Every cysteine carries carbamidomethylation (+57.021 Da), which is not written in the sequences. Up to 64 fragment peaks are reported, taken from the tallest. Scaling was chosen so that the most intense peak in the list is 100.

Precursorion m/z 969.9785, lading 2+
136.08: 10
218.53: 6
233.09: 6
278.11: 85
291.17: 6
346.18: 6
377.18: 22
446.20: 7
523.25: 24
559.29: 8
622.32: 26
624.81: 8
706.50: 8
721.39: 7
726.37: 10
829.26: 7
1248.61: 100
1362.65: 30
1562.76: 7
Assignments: [(291.17, "y3 +GSK"), (523.25, "y5 +TM"), (622.32, "y6 +V"), (721.39, "y7 +V"), (1248.61, "y12"), (624.81, "y12 2+"), (1362.65, "y13 +N"), (1562.76, "y15 +SL"), (278.11, "b2 +YN"), (377.18, "b3 +V"), (446.20, "b4-H2O"), (559.29, "b5-H2O"), (136.08, "immonium Y")]
Candidates:
1. YNVSLNPETEAVVTMGSK	0.90
PTMs: none
Formula: C83H135N21O30S
Calculated mass: 1937.9404 Da
Explained intensity: 89%
From protein: Aspartate amino transferase (NAMH_0469, B9L8C9)
Protein positions: 85-102
Measured neutral mass: 1937.942 Da
Residues the ladder does not order: Y1-N2, S4-L5, P7-A11, T14-M15, G16-K18

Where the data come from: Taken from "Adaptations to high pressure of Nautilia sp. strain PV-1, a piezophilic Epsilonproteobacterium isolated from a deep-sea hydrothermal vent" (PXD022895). The sample comes from Nautilia sp. PV-1. Conditions of this sample: strain: PV-1; material: cells; genome: NZ_CP026530. Digestion: trypsin. The peptides were measured on Q Exactive HF.